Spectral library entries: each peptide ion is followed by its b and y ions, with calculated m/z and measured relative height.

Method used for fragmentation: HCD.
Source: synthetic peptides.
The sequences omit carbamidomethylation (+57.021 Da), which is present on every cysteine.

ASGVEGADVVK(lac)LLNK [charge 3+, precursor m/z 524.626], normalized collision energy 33
131.081 10 y2²⁺
147.113 57 y1
159.076 12 b2
216.098 17 b3
261.156 42 y2
315.166 14 b4
374.240 24 y3
444.209 19 b5
487.324 33 y4
687.294 22 b8
687.440 100 y5
786.363 16 b9
786.508 50 y6

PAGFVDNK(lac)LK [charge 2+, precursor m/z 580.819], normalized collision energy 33
147.113 42 y1
169.097 60 b2
226.119 41 b3
260.197 11 y2
345.195 29 y5²⁺
373.187 16 b4
460.313 15 y3
472.255 5 b5
574.356 32 y4
587.282 5 b6
689.383 37 y5
788.451 40 y6
935.520 15 y7
992.541 100 y8
1063.578 74 y9

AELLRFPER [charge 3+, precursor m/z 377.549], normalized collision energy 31
175.119 40 y1
201.087 12 b2
274.645 1 y4²⁺
304.162 5 y2
314.171 1 b3
352.696 4 y5²⁺
401.214 4 y3
409.238 24 y6²⁺
414.242 1 b7²⁺
465.780 100 y7²⁺
530.301 34 y8²⁺
548.283 4 y4
583.356 3 b5

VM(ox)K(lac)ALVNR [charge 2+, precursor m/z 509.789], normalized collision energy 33
175.119 67 y1
247.111 13 b2
289.162 12 y2
388.230 19 y3
447.227 11 b3
460.255 18 y7²⁺
501.314 29 y4
572.352 69 y5
772.468 100 y6
919.503 7 y7

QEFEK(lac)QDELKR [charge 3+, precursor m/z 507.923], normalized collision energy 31
152.111 3 y2²⁺
175.119 68 y1
258.108 6 b2
273.174 5 y4²⁺
303.214 13 y2
330.687 13 y5²⁺
367.671 2 b5²⁺
394.717 7 y6²⁺
416.298 15 y3
494.775 66 y7²⁺
545.341 100 y4
559.296 19 y8²⁺
632.830 30 y9²⁺
660.367 35 y5
697.352 3 y10²⁺
734.336 1 b5
788.426 22 y6

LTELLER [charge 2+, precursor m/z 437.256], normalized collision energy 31
175.119 32 y1
215.139 31 b2
304.162 12 y2
330.190 1 y5²⁺
344.182 7 b3
417.246 25 y3
457.266 2 b4
530.330 36 y4
659.372 100 y5
699.392 1 b6
760.420 67 y6

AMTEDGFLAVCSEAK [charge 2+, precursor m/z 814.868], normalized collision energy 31
147.113 22 y1
203.085 77 b2
218.150 23 y2
304.133 32 b3
434.225 39 y4
541.271 2 y10²⁺
548.202 7 b5
594.255 100 y5
605.224 9 b6
663.306 8 y12²⁺
693.324 60 y6
752.292 6 b7
764.361 85 y7
779.350 1 y14²⁺
865.376 5 b8
877.445 100 y8
936.413 1 b9
1024.513 23 y9
1035.482 2 b10
1081.535 41 y10
1195.512 1 b11
1196.562 54 y11
1325.604 23 y12
1426.652 21 y13

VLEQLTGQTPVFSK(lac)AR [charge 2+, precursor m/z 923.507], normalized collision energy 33
175.119 24 y1
213.160 34 b2
246.156 5 y2
342.202 19 b3
446.272 9 y3
470.261 19 b4
533.304 17 y4
553.304 7 y9²⁺
583.345 7 b5
680.373 18 y5
876.494 100 y7
977.541 51 y8
1105.600 19 y9
1162.621 83 y10
1263.669 93 y11
1376.753 30 y12
1633.854 5 y14

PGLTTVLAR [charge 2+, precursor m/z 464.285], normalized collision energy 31
155.081 84 b2
175.119 34 y1
246.156 4 y2
268.166 27 b3
359.240 15 y3
369.213 6 b4
458.309 16 y4
470.261 2 b5
559.356 40 y5
569.329 2 b6
660.404 60 y6
753.451 1 b8
773.488 26 y7
830.509 100 y8